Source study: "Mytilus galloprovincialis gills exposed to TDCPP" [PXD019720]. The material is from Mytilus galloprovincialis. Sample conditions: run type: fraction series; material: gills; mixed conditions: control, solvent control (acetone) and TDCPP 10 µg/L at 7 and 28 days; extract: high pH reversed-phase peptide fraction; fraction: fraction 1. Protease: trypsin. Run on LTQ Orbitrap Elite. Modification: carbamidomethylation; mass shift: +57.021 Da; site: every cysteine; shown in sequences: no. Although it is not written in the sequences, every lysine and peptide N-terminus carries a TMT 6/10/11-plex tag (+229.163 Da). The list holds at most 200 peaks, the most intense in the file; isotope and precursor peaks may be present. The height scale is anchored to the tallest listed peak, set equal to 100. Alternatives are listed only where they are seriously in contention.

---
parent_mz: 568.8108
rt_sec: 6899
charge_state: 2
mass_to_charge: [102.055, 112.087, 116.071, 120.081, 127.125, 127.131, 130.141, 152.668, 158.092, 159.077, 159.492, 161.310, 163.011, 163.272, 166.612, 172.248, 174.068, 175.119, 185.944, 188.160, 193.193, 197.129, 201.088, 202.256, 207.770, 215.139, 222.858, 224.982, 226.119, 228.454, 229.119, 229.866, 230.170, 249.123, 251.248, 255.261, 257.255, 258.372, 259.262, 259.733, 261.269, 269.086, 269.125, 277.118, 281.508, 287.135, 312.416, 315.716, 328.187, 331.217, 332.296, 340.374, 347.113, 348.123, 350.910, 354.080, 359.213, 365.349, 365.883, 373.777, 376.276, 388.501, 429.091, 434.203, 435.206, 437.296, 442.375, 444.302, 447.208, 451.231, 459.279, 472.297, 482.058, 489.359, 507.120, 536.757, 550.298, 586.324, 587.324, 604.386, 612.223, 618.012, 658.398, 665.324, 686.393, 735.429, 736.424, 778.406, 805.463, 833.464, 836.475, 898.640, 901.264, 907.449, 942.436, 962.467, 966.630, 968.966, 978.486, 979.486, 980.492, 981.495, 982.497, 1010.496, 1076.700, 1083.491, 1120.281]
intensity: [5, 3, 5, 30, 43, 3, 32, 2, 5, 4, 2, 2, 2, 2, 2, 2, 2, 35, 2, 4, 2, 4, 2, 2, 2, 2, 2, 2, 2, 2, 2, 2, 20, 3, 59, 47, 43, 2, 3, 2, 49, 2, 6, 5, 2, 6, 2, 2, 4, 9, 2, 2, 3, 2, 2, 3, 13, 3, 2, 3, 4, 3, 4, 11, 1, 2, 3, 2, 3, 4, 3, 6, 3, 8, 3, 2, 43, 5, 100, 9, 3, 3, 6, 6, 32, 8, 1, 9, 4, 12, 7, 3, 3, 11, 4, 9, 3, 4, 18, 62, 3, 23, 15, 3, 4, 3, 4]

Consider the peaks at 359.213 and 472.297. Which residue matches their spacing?
The distance between the peaks is 113.084, which fits the residue mass of leucine or isoleucine (L/I), 113.084.

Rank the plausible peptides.
EIDVFER
Probability correct: 99%

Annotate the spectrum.
immonium E (102.06), immonium R-NH3 (112.09), immonium F (120.08), reporter (127.13), reporter (127.13), reporter (130.14), y1-NH3 (158.09), y1 (175.12), intact tag (230.17), y2-NH3 (287.14), IDV internal (328.19), a1 (331.22), b1 (359.21), y3-NH3 (434.20), y3-NH3 iso1 (435.21), a2 (444.30), y3 (451.23), b2 (472.30), y4 (550.30), b3 (587.32), a4 (658.40), y5 (665.32), b4 (686.39), y6 (778.41), a5 (805.46), b5 (833.46)

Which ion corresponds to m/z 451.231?
The peak at m/z 451.231 belongs to y3, i.e. the last 3 residues (FER), charge 1+.